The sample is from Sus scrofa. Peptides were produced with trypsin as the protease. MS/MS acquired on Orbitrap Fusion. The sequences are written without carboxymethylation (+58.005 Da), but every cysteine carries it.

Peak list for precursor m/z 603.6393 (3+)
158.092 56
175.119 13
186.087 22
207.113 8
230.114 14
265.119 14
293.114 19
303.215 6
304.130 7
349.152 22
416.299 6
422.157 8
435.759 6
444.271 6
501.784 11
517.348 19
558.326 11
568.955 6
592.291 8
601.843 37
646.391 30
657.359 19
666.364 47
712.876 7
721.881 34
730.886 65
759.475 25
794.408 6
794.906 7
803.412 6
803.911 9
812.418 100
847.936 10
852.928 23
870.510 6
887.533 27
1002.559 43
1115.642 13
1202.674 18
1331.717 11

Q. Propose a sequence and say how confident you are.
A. NAYEESLDQLETLKR
Certainty: 99%

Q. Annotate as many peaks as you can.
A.
  175.119 y1
  303.215 y2
  416.299 y3
  517.348 y4
  646.391 y5
  759.475 y6
  887.533 y7
  444.271 y7^2
  1002.559 y8
  501.784 y8^2
  1115.642 y9
  558.326 y9^2
  1202.674 y10
  601.843 y10^2
  1331.717 y11
  666.364 y11^2
  730.886 y12^2
  812.418 y13^2
  847.936 y14^2
  186.087 b2
  349.152 b3
  870.510 y7-17
  435.759 y7-17^2
  657.359 y11-18^2
  721.881 y12-18^2
  803.412 y13-18^2
  803.911 y13-17^2
  158.092 a2
  265.119 internal YE-28
  293.114 internal YE
  422.157 internal YEE

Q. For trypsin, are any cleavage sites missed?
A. n = 1; after K14.

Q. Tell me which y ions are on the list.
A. y1, y2, y3, y4, y5, y6, y7, y8, y9, y10, y11, y12, y13 and y14.